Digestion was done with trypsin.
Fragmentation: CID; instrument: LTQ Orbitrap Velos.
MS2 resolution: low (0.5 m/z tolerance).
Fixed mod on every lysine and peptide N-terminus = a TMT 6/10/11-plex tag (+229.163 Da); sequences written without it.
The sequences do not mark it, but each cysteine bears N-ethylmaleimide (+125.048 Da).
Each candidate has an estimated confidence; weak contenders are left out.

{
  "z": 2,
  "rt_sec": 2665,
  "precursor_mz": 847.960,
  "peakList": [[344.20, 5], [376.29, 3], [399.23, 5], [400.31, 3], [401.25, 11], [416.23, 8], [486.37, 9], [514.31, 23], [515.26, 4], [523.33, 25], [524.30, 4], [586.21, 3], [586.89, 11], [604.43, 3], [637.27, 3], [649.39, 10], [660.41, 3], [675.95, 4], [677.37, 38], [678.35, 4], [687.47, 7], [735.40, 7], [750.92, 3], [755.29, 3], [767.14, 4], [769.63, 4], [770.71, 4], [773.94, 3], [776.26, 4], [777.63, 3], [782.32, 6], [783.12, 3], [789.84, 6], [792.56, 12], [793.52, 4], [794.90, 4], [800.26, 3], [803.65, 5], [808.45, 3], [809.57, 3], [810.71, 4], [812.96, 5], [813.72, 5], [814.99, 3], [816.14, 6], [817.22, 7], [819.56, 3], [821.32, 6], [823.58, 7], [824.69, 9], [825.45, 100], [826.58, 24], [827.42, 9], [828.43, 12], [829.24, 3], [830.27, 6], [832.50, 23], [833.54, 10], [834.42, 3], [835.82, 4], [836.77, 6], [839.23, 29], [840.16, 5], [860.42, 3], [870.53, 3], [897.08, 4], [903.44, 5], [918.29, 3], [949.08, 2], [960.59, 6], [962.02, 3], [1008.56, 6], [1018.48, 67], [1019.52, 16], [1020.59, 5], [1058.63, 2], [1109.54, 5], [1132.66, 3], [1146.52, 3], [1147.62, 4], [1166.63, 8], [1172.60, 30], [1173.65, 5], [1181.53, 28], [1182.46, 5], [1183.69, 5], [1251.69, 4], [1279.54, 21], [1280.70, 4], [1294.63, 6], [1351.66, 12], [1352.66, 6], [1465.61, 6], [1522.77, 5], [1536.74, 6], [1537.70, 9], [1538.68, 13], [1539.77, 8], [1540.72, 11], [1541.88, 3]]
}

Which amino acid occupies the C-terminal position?
R = arginine.

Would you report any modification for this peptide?
No modification to report.

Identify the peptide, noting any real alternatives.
{"NGLYPAYTGLPGSR": 0.99}

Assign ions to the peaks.
b1 344.20 | y4-17 399.23 | b2 401.25 | y4 416.23 | a3 486.37 | b3 514.31 | b3 isotope 515.26 | y6 586.21 | a4 649.39 | b4-17 660.41 | b4 677.37 | b4 isotope 678.35 | b6-17 828.43 | b6-17 isotope 829.24 | p-18^2 839.23 | y9-18 903.44 | b7 1008.56 | y10 1018.48 | y10 isotope 1019.52 | b8 1109.54 | b9 1166.63 | y11 1181.53 | y11 isotope 1182.46 | a10 1251.69 | b10 1279.54 | b10 isotope 1280.70 | y12 1294.63 | y13 1351.66 | y13 isotope 1352.66